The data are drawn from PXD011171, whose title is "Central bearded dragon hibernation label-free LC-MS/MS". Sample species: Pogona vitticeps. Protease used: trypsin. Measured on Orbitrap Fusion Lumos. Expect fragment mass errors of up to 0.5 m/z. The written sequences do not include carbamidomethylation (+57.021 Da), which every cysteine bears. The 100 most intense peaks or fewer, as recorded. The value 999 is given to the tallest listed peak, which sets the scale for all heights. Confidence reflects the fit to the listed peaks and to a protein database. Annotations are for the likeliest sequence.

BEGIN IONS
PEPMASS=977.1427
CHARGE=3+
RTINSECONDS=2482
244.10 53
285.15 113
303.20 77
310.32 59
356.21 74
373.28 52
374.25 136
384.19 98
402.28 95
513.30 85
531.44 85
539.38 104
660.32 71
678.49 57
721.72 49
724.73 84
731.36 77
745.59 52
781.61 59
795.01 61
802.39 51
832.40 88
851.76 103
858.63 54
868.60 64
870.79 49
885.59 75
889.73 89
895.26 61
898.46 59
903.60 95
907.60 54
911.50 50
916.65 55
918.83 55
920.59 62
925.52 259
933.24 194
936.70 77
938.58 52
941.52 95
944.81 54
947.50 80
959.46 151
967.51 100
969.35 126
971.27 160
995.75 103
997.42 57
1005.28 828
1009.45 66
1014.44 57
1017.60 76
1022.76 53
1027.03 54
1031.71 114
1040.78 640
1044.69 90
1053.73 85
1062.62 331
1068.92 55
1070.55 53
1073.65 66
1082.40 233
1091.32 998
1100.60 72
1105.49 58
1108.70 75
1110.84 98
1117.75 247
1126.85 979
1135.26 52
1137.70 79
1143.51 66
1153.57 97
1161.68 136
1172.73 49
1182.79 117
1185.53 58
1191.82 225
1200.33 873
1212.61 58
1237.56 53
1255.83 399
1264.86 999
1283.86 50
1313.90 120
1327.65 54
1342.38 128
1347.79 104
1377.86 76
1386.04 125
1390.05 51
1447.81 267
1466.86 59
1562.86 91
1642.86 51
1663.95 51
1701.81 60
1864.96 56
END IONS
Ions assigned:
y2 310.32
y4 539.38
y6 781.61
y7 868.60
y8 925.52
y9 1062.62
y10 1161.68
y13 1447.81
y13^2+ 724.73
y14 1562.86
y15 1663.95
y16^2+ 889.73
y17 1864.96
y17^2+ 933.24
y19^2+ 1005.28
y20^2+ 1040.78
y21^2+ 1091.32
y22^2+ 1126.85
y23^2+ 1200.33
y24^2+ 1264.86
y27^2+ 1386.04
b4 303.20
b5 402.28
b6 531.44
b7 678.49
y8-18 907.60
y9-18 1044.69
y18-18^2+ 967.51
y22-18^2+ 1117.75
y24-18^2+ 1255.83
b4-18 285.15
b5-18 384.19
b6-18 513.30
b7-18 660.32
b8-18 731.36
b10-18 903.60
a5 374.25
b9-18 or y15^2+ 832.40
b22^2+ or y20-18^2+ 1031.71
p-18^3+ 971.27
Possible sequences:
- SASGVEFATAGSSNTDTGKVHGSLETKYK [very high, 99%]
Mods: none
Elemental formula: C124H197N35O47
Bond coverage: 20 of 28
Protein: Non-selective voltage-gated ion channel VDAC2 (VDAC2, A0A6J0TT98)
Measured neutral mass: 2928.406 Da